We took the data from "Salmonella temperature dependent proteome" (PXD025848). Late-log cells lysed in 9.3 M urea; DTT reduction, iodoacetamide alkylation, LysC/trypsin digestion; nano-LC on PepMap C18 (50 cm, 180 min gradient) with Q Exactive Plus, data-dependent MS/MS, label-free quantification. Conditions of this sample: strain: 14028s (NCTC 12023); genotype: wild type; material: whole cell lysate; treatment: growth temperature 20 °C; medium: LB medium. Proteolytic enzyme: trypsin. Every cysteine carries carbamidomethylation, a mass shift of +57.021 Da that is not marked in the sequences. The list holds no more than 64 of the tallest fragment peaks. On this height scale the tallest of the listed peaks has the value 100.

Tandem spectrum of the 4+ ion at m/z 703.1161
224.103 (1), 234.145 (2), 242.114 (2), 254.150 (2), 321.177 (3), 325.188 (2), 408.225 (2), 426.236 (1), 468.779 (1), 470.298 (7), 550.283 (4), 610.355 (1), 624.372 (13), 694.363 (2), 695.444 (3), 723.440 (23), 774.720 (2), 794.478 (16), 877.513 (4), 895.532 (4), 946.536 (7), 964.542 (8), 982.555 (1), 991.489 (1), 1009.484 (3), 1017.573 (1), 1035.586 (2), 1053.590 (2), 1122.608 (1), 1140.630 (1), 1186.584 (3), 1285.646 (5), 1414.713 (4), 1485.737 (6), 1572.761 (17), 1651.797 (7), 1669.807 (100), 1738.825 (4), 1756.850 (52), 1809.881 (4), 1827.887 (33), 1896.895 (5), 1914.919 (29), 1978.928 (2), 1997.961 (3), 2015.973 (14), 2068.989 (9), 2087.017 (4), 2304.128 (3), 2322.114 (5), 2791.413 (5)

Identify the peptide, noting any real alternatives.
KVEIPGVATSASPSAEVGRFFETQSSK 0.99

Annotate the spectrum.
234.145 -> y2; 254.150 -> internal PGV; 321.177 -> y3; 325.188 -> internal PGVA; 426.236 -> internal PGVAT; 470.298 -> b4; 550.283 -> y5; 624.372 -> b6; 695.444 -> a7; 723.440 -> b7; 794.478 -> b8; 877.513 -> b9-18; 895.532 -> b9; 964.542 -> b10-18; 982.555 -> b10; 1035.586 -> b11-18; 1053.590 -> b11; 1122.608 -> b12-18; 1140.630 -> b12; 1186.584 -> y10; 1285.646 -> y11; 1414.713 -> y12; 1485.737 -> y13; 1572.761 -> y14; 1651.797 -> y15-18; 1669.807 -> y15; 1738.825 -> y16-18; 1756.850 -> y16; 1809.881 -> y17-18; 1827.887 -> y17; 1896.895 -> y18-18; 1914.919 -> y18; 1997.961 -> y19-18; 2015.973 -> y19; 2068.989 -> y20-18; 2087.017 -> y20; 2322.114 -> y23-18

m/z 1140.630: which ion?
m/z 1140.630 is identified as b12, representing the first 12 residues (KVEIPGVATSAS), charge 1+.

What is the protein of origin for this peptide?
Periplasmic protein (ydgH, A0A0F6B176, Salmonella typhimurium), residues 208 to 234 (not unique: other genes encoding it, 9).